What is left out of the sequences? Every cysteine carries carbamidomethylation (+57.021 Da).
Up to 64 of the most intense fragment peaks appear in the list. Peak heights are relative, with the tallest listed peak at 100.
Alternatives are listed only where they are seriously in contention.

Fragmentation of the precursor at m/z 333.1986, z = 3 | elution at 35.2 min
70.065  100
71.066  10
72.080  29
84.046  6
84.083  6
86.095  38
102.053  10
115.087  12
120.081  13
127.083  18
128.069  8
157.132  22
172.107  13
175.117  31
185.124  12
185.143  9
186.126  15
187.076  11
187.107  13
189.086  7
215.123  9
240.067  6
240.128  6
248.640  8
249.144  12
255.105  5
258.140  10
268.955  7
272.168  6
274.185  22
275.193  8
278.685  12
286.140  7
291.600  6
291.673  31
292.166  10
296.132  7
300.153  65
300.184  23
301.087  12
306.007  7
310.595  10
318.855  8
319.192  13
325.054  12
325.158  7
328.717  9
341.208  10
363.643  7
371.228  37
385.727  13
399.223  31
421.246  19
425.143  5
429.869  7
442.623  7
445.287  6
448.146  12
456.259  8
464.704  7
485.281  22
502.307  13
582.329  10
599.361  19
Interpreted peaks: 175.117 y1 +R, 274.185 y2 +V, 445.287 y3 +K[Carbamyl], 502.307 y4 +G, 599.361 y5 +P, 300.184 y5^2, 300.153 b3 +LAD, 399.223 b4 +V, 485.281 y4-NH3, 582.329 y5-NH3, 291.673 y5-NH3^2, 341.208 y6-NH3^2, 157.132 a2, 371.228 a4, 286.140 internal ADV, 70.065 immonium P, 72.080 immonium V, 86.095 immonium L/I
Interpretation: LADVPGK[Carbamyl]VR
Assignment confidence: probable
Mods: carbamylation on K7; Chemical formula: C43H76N14O13; Theoretical neutral mass: 996.5716 Da; Cleavages seen: 6 of 8; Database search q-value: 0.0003; From protein: proline dehydrogenase (yusM, I3R3V4); Protein's organism: Haloferax mediterranei; Neutral mass: 996.574 Da

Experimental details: Species of origin: Haloferax mediterranei ATCC 33500. Conditions of this sample: strain: R-4 (ATCC 33500); material: membrane fraction (detergent micelles); genotype: wild type; treatment: anaerobic with 50 mM nitrate (denitrifying); time: 6 days anaerobic incubation; medium: 20% salt water with 0.5% yeast extract; extract: Triton X-100 solubilised membrane proteins; method: reversed-phase peptide LC, positive ESI QTOF, Auto MS/MS. The digest was prepared with trypsin. The fragments were produced by CID.